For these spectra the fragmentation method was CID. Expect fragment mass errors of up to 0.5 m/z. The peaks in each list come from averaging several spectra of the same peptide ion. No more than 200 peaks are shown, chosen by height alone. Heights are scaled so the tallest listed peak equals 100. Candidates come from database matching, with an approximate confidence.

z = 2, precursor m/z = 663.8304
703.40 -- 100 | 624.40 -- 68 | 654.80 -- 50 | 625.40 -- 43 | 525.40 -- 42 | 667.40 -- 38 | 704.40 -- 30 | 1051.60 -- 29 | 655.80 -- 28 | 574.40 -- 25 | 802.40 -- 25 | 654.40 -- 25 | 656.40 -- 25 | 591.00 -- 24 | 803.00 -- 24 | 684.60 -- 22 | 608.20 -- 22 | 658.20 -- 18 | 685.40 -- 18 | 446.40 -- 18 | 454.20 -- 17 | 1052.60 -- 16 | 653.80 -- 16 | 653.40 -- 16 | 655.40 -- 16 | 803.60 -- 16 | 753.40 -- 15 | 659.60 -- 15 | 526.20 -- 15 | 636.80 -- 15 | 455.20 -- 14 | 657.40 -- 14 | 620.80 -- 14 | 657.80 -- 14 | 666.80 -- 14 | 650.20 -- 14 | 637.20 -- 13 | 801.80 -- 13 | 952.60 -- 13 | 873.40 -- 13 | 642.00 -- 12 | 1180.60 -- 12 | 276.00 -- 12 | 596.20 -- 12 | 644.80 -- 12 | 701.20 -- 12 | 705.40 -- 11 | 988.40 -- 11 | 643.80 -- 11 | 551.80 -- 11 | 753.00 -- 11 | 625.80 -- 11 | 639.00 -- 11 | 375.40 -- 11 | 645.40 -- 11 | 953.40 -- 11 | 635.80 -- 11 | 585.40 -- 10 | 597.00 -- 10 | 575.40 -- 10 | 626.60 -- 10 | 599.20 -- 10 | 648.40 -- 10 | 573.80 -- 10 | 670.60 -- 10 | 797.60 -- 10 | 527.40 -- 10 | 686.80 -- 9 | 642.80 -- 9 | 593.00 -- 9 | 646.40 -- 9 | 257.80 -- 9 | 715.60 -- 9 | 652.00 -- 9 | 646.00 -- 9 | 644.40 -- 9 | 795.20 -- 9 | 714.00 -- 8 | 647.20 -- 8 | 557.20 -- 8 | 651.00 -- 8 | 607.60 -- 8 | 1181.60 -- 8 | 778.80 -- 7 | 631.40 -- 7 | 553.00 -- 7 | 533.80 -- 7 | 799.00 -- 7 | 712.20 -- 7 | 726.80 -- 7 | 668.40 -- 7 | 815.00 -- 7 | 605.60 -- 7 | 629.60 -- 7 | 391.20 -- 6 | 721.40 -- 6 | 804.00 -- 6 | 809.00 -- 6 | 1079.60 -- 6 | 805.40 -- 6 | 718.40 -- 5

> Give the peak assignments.
375.40  y3
446.40  y4
454.20  b4
525.40  b5
574.40  y5
575.40  y5 isotope
624.40  b6
654.80  p-H2O++
703.40  y6
704.40  y6 isotope
753.40  b7
802.40  y7
873.40  y8
952.60  b9
988.40  y9
1051.60  b10
1052.60  b10 isotope
1180.60  b11
1181.60  b11 isotope

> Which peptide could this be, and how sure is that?
Q(pyro)INDAVEQAVEK (firm)

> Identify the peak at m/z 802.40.
The peak at m/z 802.40 is the ion y7, which here means the last 7 residues (VEQAVEK), charge 1+.

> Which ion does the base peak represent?
m/z 703.40 is due to y6, that is, the last 6 residues (EQAVEK), charge 1+.

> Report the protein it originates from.
Hydroxysteroid dehydrogenase-like protein 2 (hsdl2, Q6P5L8), residues 80 to 91.

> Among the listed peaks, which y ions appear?
y3, y4, y5, y6, y7, y8 and y9.